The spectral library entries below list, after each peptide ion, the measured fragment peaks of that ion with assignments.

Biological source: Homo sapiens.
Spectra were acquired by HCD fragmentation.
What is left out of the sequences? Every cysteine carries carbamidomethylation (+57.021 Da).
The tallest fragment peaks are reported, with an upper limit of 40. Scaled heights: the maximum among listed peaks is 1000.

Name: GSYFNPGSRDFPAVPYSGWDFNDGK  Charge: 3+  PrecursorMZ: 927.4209
  120.081 [179] <imm(F)>
  129.102 [67] <y1-H2O>
  136.076 [437] <imm(Y)>
  141.103 [63] <internal PA-CO>
  147.113 [59] <y1>
  169.097 [191] <internal PA>
  186.124 [95] <y2-H2O>
  204.135 [95] <y2>
  233.129 [283] <internal PY-CO>
  261.124 [117] <internal PY>
  290.114 [135] <b3-H2O>
  308.125 [84] <b3>
  348.156 [71] <y6++>
  433.204 [89] <y4>
  580.273 [174] <y5>
  634.272 [62] <y11-H2O++>
  643.279 [298] <y11++>
  695.299 [157] <y6>
  698.818 [90] <b13++>
  706.282 [93] <b7-NH3>
  801.769 [67]
  828.398 [209]
  881.379 [65] <y7>
  887.514 [73]
  899.476 [109]
  938.401 [201] <y8>
  942.437 [61]
  1025.432 [447] <y9>
  1041.517 [75]
  1081.474 [109] <b10>
  1082.422 [127]
  1106.509 [89] <y20++>
  1188.488 [151] <y10>
  1228.541 [197] <b11>
  1267.532 [75] <y11-H2O>
  1268.528 [84] <y11-NH3>
  1285.550 [1000] <y11>
  1396.630 [179] <b13>
  1467.703 [253] <a14>
  1495.697 [378] <b14>
Est. probability: 99%

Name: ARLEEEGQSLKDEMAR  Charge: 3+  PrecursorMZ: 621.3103
  110.072 [105]
  120.082 [155]
  129.066 [44]
  129.103 [1000]
  130.087 [63]
  136.076 [191]
  147.113 [112]
  158.093 [119] <y1-NH3>
  175.119 [498] <y1>
  182.082 [199]
  185.165 [139]
  186.088 [118] <internal GQ>
  211.120 [204] <b2-NH3>
  213.160 [130]
  215.139 [46] <internal LE-CO>
  228.146 [52] <b2>
  243.134 [44] <internal LE>
  246.157 [60] <y2>
  279.135 [602]
  377.196 [235] <y3>
  470.277 [190] <b4>
  506.242 [588] <y4>
  571.317 [52] <a5>
  599.315 [249] <b5>
  600.327 [54]
  623.270 [50]
  692.349 [189]
  700.364 [45] <a6>
  728.357 [463] <b6>
  749.362 [744] <y6>
  785.378 [290] <b7>
  862.443 [187] <y7>
  885.443 [125] <a8>
  913.432 [286] <b8>
  949.482 [312] <y8>
  972.479 [126] <a9>
  982.458 [190] <b9-H2O>
  1000.473 [237] <b9>
  1085.565 [145] <a10>
  1113.558 [99] <b10>
Est. probability: 99%

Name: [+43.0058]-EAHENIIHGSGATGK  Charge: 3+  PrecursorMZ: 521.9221
  129.102 [504] <y1-H2O>
  130.086 [292] <y1-NH3>
  145.061 [239] <a1>
  147.113 [329] <y1>
  173.056 [448] <b1>
  186.124 [180] <y2-H2O>
  195.088 [136] <internal HG>
  204.134 [499] <y2>
  209.103 [233] <internal AH>
  244.093 [207] <b2>
  305.182 [294] <y3>
  338.146 [193] <internal AHE>
  357.680 [504] <y8++>
  381.151 [365] <b3>
  410.178 [220]
  440.893 [239] <y13+++>
  473.229 [169]
  494.237 [270] <b8++>
  510.193 [219] <b4>
  516.247 [155] <precursor-NH3+++>
  520.273 [234] <y6>
  559.283 [130] <y7-H2O>
  565.271 [141]
  577.294 [1000] <y7>
  581.232 [160]
  586.259 [204] <b11-NH3++>
  594.774 [183] <b11++>
  607.210 [209] <b5-NH3>
  607.320 [182]
  624.237 [983] <b5>
  661.337 [141]
  676.305 [160]
  694.314 [193]
  696.346 [157]
  709.325 [249] <b14++>
  714.352 [696] <y8>
  720.291 [151] <b6-NH3>
  737.322 [577] <b6>
  827.439 [147] <y9>
  850.404 [170] <b7>
Est. probability: 99%